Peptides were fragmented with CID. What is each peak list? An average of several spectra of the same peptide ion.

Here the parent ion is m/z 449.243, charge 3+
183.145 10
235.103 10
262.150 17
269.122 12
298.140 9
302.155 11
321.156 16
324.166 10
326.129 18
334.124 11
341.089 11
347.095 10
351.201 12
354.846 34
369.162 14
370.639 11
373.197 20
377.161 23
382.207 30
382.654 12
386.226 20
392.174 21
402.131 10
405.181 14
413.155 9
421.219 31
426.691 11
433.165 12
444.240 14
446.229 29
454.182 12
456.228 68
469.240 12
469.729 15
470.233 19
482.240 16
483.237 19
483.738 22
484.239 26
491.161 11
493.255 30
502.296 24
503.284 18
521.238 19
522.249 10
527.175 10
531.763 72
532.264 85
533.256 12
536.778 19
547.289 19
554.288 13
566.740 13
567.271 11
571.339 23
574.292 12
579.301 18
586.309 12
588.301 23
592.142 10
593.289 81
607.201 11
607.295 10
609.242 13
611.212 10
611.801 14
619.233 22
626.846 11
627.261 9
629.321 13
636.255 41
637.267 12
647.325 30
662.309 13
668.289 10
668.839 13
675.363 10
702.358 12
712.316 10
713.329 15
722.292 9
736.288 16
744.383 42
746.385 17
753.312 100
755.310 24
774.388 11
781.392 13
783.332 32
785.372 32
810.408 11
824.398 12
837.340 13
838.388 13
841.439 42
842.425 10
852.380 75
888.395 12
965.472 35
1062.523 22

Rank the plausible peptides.
VAIPLVC(+57.02)HGHSR
Confidence: 99%

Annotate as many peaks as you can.
y(2) 262.150 | y(9)+++ 354.846 | y(6)++ 377.161 | y(7)++ 426.691 | int. VC(+57.02)HG 454.182 | y(4) 456.228 | int. PLVC(+57.02) 470.233 | y(8)++ 483.237 | y(8)++ M+1 483.738 | y(8)++ M+2 484.239 | y(9)++ 531.763 | y(9)++ M+1 532.264 | y(10)-H2O++ 579.301 | b(11)++ 586.309 | y(10)++ 588.301 | y(5) 593.289 | int. PLVC(+57.02)H 607.295 | y(6)-NH3 736.288 | y(6) 753.312 | y(7) 852.380 | y(8) 965.472 | y(9) 1062.523